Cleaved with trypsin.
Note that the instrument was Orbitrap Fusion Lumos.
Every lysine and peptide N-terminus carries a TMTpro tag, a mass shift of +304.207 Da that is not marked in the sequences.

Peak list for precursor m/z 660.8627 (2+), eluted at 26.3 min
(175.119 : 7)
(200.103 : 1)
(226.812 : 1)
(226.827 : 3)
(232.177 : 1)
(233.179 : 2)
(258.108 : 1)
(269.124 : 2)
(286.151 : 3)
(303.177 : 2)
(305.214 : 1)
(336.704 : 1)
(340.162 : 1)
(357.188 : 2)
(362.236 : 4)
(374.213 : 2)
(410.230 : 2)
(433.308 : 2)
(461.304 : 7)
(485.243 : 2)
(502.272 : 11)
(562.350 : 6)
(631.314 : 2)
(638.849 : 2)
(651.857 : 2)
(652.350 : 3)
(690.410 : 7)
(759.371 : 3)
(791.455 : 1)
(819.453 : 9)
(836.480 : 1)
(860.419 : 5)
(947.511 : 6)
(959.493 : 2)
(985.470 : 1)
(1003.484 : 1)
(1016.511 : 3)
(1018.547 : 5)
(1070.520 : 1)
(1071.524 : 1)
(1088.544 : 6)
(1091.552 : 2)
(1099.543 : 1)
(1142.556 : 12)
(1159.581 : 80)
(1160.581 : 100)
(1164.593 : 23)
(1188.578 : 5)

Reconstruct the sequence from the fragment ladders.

The uncharged mass of the precursor at m/z 660.8627 (2+) is 1319.711 Da.

Stepping through the y ions from the C-terminus, beginning from water plus a proton (19.018):
y1 175.119: +156.101 = R
y2 303.177: +128.058 = Q
y3 374.213: +71.036 = A
y4 502.272: +128.059 = Q
y5 631.314: +129.042 = E
y6 759.371: +128.057 = Q
y7 860.419: +101.048 = T
y8 959.493: +99.074 = V
From: last y ion; to: whole peptide (MH+); difference: 361.23 = G with the terminal +304.21

Starting from a proton (1.007), the b series reads from the N-terminus:
b1 362.236: +361.229 = G with the terminal +304.21
b2 461.304: +99.068 = V
b3 562.350: +101.046 = T
b4 690.410: +128.060 = Q
b5 819.453: +129.043 = E
b6 947.511: +128.058 = Q
b7 1018.547: +71.036 = A
The last b ion falls 284.16 short of MH+ minus water, which corresponds to possibly Q + R

For the matched peptide, GVTQEQAQR, the calculated mass is 1319.712 Da.

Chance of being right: 99%
Labelled peaks:
ion	m/z
y1	175.119
y2-NH3	286.151
y2	303.177
tag ion	305.214
y3-NH3	357.188
b1	362.236
y3	374.213
a2	433.308
b2	461.304
y4-NH3	485.243
y4	502.272
b3	562.350
y5	631.314
prec-H2O^2	651.857
prec-NH3^2	652.350
b4	690.410
y6	759.371
a5	791.455
b5	819.453
y7	860.419
b6	947.511
y8	959.493
b7	1018.547